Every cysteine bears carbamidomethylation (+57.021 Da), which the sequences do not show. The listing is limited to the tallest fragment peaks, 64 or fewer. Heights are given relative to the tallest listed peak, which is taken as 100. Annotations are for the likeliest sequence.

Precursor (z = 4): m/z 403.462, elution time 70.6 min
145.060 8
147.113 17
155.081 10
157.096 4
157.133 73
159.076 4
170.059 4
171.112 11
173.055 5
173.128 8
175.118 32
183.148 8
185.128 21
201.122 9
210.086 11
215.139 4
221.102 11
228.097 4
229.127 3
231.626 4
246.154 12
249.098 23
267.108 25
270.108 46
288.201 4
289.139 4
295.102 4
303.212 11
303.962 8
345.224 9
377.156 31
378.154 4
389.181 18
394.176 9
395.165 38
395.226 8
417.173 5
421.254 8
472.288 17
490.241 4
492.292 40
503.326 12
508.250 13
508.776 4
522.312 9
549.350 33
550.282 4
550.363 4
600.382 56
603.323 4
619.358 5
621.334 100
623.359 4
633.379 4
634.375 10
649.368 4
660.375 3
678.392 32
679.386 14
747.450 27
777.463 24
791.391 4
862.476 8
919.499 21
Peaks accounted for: y_1 = 147.113, y_2 = 303.212, y_4 = 503.326, y_5 = 600.382, y_6 = 747.450, y_7 = 862.476, y_8 = 919.499, y_9++ = 508.776, b_2 = 267.108, b_3 = 395.165, b_4 = 508.250, b_2-H2O = 249.098, b_3-H2O = 377.156, b_4-H2O = 490.241, b_5-H2O++ = 289.139, PGD internal = 270.108, PGDF internal = 417.173
Assignment: EHQISPGDFPSLRK, probability 0.99
Modifications: none
Theoretical neutral mass: 1609.8213 Da
Intensity explained: 35%
Cleavages seen: 11 of 13
Organism: Homo sapiens
Order taken from the database: E1-H2, S11-L12

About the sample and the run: Origin (species): Homo sapiens. Recorded for this sample: material: primary meningeal cells; extract: tryptic digest, total proteome. Protease: trypsin. Note that the instrument was Q Exactive HF.